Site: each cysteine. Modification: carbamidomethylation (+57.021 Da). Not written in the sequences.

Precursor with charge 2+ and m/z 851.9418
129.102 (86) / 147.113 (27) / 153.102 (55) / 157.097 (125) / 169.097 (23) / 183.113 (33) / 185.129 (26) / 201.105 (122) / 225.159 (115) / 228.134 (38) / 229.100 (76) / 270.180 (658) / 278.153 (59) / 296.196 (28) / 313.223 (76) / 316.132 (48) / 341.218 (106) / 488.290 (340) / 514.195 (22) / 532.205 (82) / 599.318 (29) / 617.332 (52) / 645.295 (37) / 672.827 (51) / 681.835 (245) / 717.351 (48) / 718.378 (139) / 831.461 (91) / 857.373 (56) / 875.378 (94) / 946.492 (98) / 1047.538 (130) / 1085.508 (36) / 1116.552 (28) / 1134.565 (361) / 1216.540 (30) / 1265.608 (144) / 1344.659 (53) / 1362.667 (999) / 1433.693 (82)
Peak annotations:
y1: 147.113
y2: 278.153
y4: 488.290
y5: 617.332
y6: 718.378
y7: 831.461
y8: 946.492
y9: 1047.538
y10: 1134.565
y11: 1265.608
y12: 1362.667
y12++: 681.835
y13: 1433.693
y13++: 717.351
b2: 157.097
b3: 270.180
b4: 341.218
y5-H2O: 599.318
y10-H2O: 1116.552
y12-H2O: 1344.659
y12-H2O++: 672.827
a2: 129.102
a4: 313.223
int AP: 169.097
int LA: 185.129
int PM-CO: 201.105
int PM: 229.100
int PMS: 316.132
int PMSTD: 532.205
int PMSTDI: 645.295
Best candidate: GVLAPMSTDITEPLMK
Confidence: 99%
Other candidates: -
Modified residues: none; Mass error: +0.5 ppm; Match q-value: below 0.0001; Protein: Saccharopine dehydrogenase [NADP(+), L-glutamate-forming] (SMACR_02595, A0A8S9A061); Neutral mass: 1701.869 Da

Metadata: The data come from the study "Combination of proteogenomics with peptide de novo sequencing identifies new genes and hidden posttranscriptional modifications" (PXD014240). The sample material stems from Sordaria macrospora. Mycelium ground in liquid nitrogen, buffer extraction, ethanol precipitation, trypsin or GluC digestion; fractionated peptides on Ultimate 3000 nanoLC with Q Exactive HF, or unfractionated on Orbitrap Fusion Lumos for label-free quantification and PRM; PEAKS searches. Recorded for this sample: strain: R19027 (wild type); genotype: wild type; genome: PRJNA391581; material: mycelium; time: 7 days; medium: BMM liquid medium; method: trypsin digestion, pH 8. Cleaved with trypsin.